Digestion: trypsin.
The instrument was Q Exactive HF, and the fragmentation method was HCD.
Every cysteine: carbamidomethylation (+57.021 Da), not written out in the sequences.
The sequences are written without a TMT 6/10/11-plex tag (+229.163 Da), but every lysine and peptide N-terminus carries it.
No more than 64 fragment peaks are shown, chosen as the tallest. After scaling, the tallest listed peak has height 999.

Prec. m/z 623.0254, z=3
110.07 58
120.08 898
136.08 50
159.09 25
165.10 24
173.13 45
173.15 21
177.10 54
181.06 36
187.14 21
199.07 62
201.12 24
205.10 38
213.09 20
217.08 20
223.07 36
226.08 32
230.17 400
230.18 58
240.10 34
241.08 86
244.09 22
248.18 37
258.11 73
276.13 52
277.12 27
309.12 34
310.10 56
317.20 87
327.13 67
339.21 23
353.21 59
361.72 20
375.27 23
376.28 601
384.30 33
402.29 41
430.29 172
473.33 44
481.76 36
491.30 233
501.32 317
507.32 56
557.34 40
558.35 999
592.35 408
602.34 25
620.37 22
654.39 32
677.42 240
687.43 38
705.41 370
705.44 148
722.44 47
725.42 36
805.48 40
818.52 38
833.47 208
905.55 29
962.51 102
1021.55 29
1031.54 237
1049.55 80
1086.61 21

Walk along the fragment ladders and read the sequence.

Precursor m/z = 623.0254, charge = 3+, neutral mass = 1866.054 Da.

From a start of water plus a proton (19.018), the y ions read from the C-terminal end:
y1 376.28: +357.26 = K(+229.16)
y2 491.30: +115.02 = D
y3 592.35: +101.05 = T
y4 705.44: +113.09 = L/I
y5 818.52: +113.08 = L/I
y6 905.55: +87.03 = S
From the last y ion to the whole peptide (MH+): 961.51 = unidentified residues

b ladder as read from the N-terminus, with a proton (1.007) as the base:
b1 317.20: +316.19 = S with the terminal +229.16
b2 430.29: +113.09 = L/I
b3 501.32: +71.03 = A
b4 558.35: +57.03 = G
b5 705.41: +147.06 = F
b6 833.47: +128.06 = Q
b7 962.51: +129.04 = E
b8 1049.55: +87.04 = S

The spectrum matches SLAGFQESILTDK, whose calculated mass is 1866.050 Da. Caveat: nothing in these steps tells L from I.

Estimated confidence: firm, 99%
Fragment assignments: F immonium at 120.08, internal SI-28 at 173.13, internal GF-28 at 177.10, internal ES-18 at 199.07, internal SI at 201.12, internal GF at 205.10, internal ES at 217.08, cleaved tag at 230.17, internal QE-18 at 240.10, internal QE at 258.11, internal FQ at 276.13, b1 at 317.20, y1 at 376.28, a2 at 402.29, b2 at 430.29, a3 at 473.33, y2 at 491.30, b3 at 501.32, b4 at 558.35, y3 at 592.35, a5 at 677.42, y4-18 at 687.43, b5 at 705.41, y4 at 705.44, a6 at 805.48, y5 at 818.52, b6 at 833.47, y6 at 905.55, b7 at 962.51, a8 at 1021.55, b8-18 at 1031.54, b8 at 1049.55